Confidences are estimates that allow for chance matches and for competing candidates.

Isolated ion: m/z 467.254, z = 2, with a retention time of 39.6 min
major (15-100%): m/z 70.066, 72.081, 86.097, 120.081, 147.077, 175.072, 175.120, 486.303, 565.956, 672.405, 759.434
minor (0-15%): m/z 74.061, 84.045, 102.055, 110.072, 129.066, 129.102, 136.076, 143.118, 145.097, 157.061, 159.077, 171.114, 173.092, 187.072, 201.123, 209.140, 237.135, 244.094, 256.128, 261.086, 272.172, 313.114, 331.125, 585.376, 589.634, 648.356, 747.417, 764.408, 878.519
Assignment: SSSSVPTLR, probability 99%
Modifications: none
Elemental formula: C38H68N12O15
Matched intensity: 56%
Protein: Microtubule-actin cross-linking factor 1, isoforms 1/2/3/4/5 (MACF1, Q9UPN3)
Position in protein: 1124-1132
Species: Homo sapiens
Stretches of unproven order: P6-L8
Peak assignments: y1 175.120, y4 486.303, y5 585.376, y6 672.405, y7 759.434, b2 175.072, b2-H2O 157.061, b3-H2O 244.094, b4-H2O 331.125, a2 147.077, immonium P 70.066, immonium V 72.081, immonium T 74.061, immonium L/I 86.097

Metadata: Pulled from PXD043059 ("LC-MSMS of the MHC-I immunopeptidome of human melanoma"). The specimen is from Homo sapiens. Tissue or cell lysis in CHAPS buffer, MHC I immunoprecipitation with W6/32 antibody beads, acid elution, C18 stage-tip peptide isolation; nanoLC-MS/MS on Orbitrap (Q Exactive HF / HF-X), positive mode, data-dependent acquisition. Recorded for this sample: extract: MHC class I immunoprecipitated peptides. Undigested sample; no protease applied.